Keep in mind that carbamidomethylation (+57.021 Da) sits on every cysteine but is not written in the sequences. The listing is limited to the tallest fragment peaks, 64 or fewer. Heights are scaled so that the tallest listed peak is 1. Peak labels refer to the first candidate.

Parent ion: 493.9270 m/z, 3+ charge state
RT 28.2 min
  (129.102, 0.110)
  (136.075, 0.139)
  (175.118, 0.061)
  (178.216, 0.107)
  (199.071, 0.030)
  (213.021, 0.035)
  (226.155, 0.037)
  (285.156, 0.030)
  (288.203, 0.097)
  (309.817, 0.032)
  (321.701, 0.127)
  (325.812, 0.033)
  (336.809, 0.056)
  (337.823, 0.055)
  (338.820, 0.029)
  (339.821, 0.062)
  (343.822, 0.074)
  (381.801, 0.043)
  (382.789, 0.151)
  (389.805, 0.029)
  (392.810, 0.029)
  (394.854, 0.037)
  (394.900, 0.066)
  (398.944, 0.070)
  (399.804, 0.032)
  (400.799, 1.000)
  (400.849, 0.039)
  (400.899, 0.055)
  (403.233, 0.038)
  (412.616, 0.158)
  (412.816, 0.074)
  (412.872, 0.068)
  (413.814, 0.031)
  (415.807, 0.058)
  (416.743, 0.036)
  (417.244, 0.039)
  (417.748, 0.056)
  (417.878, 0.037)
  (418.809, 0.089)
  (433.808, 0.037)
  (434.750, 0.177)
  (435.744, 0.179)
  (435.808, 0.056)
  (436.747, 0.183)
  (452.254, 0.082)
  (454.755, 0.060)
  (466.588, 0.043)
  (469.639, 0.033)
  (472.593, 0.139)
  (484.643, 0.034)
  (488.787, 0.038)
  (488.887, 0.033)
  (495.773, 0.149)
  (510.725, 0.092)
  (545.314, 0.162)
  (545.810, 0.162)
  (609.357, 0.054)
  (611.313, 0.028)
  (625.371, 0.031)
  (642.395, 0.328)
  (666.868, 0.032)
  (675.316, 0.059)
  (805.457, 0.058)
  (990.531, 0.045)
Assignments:
| m/z | ion |
|---|---|
| 136.075 | Imm-Y |
| 175.118 | y(1) |
| 199.071 | b(2)-CH4SO |
| 285.156 | int(VGQ) |
| 288.203 | y(2) |
| 321.701 | y(5)++ |
| 403.233 | y(6)++ |
| 417.244 | y(3) |
| 472.593 | prec-CH4SO+++ |
| 495.773 | y(8)++ |
| 545.314 | y(9)++ |
| 609.357 | y(10)++ |
| 611.313 | b(6)-CH4SO |
| 625.371 | y(5)-NH3 |
| 642.395 | y(5) |
| 666.868 | y(11)++ |
| 675.316 | b(6) |
| 805.457 | y(6) |
| 990.531 | y(8) |
Best candidate: M[Oxidation]DKVGQYPKELR 99%
Mods: oxidation on M1; Elemental formula: C64H106N18O20S; Calculated mass: 1478.7551 Da; Precursor mass error: +2.7 ppm; Intensity explained: 29%; Bonds covered: 9 of 11; Measured neutral mass: 1478.759 Da

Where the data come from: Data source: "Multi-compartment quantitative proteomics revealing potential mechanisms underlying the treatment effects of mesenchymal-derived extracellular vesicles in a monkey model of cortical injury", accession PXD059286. Organism: Macaca mulatta. Experimental condition: material: depleted plasma; health: cortical injury of primary motor cortex; time: 14 days after injury (before second infusion). The digest was prepared with trypsin. The fragmentation method was HCD, and the measurements were made on Orbitrap Fusion Lumos.